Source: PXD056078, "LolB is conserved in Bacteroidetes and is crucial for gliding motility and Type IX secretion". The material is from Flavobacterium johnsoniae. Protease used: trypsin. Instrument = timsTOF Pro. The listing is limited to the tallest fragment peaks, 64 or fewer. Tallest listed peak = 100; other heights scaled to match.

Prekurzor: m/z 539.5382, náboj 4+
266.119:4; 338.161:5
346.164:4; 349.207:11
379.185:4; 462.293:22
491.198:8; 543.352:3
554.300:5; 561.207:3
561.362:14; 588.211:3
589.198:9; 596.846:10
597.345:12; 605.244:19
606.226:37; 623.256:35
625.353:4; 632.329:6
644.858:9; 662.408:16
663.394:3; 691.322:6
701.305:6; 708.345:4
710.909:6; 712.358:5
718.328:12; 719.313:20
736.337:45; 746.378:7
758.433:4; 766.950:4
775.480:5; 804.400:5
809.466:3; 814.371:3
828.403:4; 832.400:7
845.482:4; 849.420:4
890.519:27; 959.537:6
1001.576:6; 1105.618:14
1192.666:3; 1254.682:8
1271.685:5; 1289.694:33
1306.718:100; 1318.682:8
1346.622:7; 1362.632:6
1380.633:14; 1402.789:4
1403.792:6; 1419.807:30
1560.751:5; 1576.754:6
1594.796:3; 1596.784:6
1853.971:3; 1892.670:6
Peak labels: 349.21 y3 +TTK, 462.29 y4 +L, 561.36 y5 +V, 662.41 y6 +T, 775.48 y7 +L, 890.52 y8 +D, 1192.67 y11 +SSK, 596.85 y11++, 1306.72 y12 +N, 1419.81 y13 +I, 766.95 y14++ +L, 623.26 b5, 736.34 b6 +L, 849.42 b7 +I, 1380.63 b12, 1594.80 b14 +LT, 543.35 y5-H2O, 1001.58 y9-NH3, 1289.69 y12-NH3, 644.86 y12-H2O++, 1402.79 y13-NH3, 758.43 y14-NH3++, 491.20 b4-NH3, 605.24 b5-H2O, 606.23 b5-NH3, 718.33 b6-H2O, 719.31 b6-NH3, 832.40 b7-NH3, 1362.63 b12-H2O, 1576.75 b14-H2O, 708.35 a6, 597.35 y11++ 13C, 1403.79 y13-NH3 13C
Putative peptide: QHNQDLINSSKDLTVLTTK
Est. probability: 99%
Also possible: -
Mods: none
Share of listed intensity explained: 76%
Cleavages seen: 10 of 18
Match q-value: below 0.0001